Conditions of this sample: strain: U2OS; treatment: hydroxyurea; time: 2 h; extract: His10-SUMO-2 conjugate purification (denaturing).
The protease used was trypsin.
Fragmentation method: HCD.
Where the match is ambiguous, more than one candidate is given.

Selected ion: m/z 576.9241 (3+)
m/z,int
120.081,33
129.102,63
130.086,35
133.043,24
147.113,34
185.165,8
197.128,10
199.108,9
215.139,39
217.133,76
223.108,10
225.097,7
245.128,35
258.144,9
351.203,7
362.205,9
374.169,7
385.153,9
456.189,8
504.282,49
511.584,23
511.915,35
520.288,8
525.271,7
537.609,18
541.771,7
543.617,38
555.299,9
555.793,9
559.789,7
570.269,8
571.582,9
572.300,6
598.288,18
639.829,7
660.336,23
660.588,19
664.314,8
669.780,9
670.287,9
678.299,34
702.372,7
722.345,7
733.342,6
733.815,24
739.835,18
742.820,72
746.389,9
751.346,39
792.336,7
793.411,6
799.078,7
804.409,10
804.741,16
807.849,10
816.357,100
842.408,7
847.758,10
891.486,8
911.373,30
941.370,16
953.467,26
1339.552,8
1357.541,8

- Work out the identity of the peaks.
  147.113 y1 +K, 362.205 y3 +SQ, 953.467 y8, 598.288 y10++ +NQ, 678.299 y11++ +C[Carbamidomethyl], 742.820 y12++ +E, 816.357 y13++ +F, 245.128 b2 +PF, 374.169 b3 +E, 129.102 y1-H2O, 130.086 y1-NH3, 258.144 y2-NH3, 669.780 y11-NH3++, 733.815 y12-H2O++, 807.849 y13-NH3++, 217.133 a2, 120.081 Imm-F, 133.043 Imm-C(cam), 670.287 y11-NH3++ isotope

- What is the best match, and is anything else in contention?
  1. PFEC[Carbamidomethyl]NQC[Carbamidomethyl]GRAFSQK (confidence 99%)

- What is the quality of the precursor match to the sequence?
  A theoretical m/z of 576.9242 puts the error at -0.2 ppm.

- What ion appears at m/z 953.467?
  The peak at m/z 953.467 is y8: the last 8 residues (CGRAFSQK), charge 1+.